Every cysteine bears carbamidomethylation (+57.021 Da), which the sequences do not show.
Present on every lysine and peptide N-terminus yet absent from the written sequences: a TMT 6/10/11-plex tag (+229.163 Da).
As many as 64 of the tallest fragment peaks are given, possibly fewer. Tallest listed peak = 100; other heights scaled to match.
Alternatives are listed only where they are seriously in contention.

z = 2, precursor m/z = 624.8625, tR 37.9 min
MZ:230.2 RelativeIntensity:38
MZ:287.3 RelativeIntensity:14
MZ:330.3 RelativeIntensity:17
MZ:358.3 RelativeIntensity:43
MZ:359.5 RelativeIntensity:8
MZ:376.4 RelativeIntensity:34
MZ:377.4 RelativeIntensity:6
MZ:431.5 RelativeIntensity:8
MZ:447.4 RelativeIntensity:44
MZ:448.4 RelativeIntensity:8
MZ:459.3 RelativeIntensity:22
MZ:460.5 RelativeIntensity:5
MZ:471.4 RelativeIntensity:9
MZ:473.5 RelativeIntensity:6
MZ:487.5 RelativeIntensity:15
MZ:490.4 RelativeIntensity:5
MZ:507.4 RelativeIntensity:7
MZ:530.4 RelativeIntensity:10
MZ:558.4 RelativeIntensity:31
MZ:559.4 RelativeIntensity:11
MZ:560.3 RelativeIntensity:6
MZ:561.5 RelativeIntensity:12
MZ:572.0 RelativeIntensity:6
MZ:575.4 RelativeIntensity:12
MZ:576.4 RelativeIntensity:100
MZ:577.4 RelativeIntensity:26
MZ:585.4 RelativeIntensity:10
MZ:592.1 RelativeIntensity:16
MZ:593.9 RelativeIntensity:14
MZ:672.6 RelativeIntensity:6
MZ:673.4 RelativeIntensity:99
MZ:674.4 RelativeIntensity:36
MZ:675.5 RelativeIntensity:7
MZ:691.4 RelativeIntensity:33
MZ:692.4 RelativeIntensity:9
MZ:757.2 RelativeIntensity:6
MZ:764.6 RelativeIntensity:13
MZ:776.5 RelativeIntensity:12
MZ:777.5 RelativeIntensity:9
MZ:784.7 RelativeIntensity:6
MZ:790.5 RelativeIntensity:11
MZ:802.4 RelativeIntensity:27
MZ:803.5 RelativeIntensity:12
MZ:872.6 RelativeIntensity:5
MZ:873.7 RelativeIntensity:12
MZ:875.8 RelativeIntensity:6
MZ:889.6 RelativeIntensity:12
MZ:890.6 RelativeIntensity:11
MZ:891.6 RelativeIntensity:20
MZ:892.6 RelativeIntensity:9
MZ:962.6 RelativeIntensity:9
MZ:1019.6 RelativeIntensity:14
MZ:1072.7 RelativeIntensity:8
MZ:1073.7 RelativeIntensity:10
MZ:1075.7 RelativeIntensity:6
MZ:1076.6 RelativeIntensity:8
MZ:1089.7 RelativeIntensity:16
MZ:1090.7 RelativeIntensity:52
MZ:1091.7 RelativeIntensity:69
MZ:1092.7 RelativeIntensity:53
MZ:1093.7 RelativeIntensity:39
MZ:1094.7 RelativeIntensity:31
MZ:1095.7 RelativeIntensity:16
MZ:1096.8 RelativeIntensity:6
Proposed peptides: {"GATVDEAK": "99%"}
Modified residues: only the fixed ones
Chemical formula: C48[13C]8H95N11[15N]2O18
Calculated monoisotopic mass: 1247.7127 Da
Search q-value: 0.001
Protein match: YHYH domain-containing protein (PECAL_2P26110, A0A8J2SB93)
Neutral mass: 1247.710 Da
Identified fragments:
m/z 287.3: b1
m/z 330.3: a2
m/z 358.3: b2
m/z 376.4: y1
m/z 377.4: y1 isotope
m/z 431.5: a3
m/z 447.4: y2
m/z 448.4: y2 isotope
m/z 459.3: b3
m/z 460.5: b3 isotope
m/z 530.4: a4
m/z 558.4: b4
m/z 576.4: y3
m/z 577.4: y3 isotope
m/z 673.4: b5
m/z 674.4: b5 isotope
m/z 691.4: y4
m/z 692.4: y4 isotope
m/z 790.5: y5
m/z 802.4: b6
m/z 803.5: b6 isotope
m/z 891.6: y6
m/z 892.6: y6 isotope
m/z 962.6: y7

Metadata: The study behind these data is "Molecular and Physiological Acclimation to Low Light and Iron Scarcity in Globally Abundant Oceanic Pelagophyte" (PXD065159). The sample analysed here came from Pelagomonas calceolata. Digestion was done with trypsin. Acquisition: CID on LTQ Orbitrap Velos. Fragment tolerance: 0.5 m/z.